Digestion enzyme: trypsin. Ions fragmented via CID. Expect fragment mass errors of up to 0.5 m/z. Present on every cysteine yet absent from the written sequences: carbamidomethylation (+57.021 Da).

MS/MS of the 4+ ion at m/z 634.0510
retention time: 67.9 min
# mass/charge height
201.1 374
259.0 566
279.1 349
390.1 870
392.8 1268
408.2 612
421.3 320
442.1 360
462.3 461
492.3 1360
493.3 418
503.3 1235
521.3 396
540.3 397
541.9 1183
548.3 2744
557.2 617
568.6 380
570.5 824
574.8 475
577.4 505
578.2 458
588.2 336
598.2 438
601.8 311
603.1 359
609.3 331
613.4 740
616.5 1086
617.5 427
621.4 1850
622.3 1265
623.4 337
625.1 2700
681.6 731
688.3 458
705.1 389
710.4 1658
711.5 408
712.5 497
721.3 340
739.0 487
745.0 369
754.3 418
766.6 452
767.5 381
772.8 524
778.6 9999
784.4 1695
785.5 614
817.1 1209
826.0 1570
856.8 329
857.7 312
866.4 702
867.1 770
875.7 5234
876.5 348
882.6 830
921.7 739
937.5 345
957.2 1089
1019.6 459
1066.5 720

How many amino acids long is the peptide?
It contains 23 residues.

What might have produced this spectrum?
TVGDVIGQYHPHGDSSVYEAM(ox)VR (confidence 99%)

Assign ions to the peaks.
| m/z | ion |
|---|---|
| 421.3 | y3 |
| 492.3 | y4 |
| 621.4 | y5 |
| 784.4 | y6 |
| 392.8 | y6(2+) |
| 882.6 | y15(2+) |
| 778.6 | y21(3+) |
| 201.1 | b2 |
| 739.0 | b14(2+) |
| 826.0 | b16(2+) |
| 875.7 | b17(2+) |
| 957.2 | b18(2+) |
| 817.1 | b16-18(2+) |
| 493.3 | y4+i |
| 785.5 | y6+i |

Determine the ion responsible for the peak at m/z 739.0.
m/z 739.0 is labelled b14(2+), which refers to the first 14 residues (TVGDVIGQYHPHGD), charge 2+.

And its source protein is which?
DNA topoisomerase 4 subunit A (parC, Q93KF4), residues 66 to 88.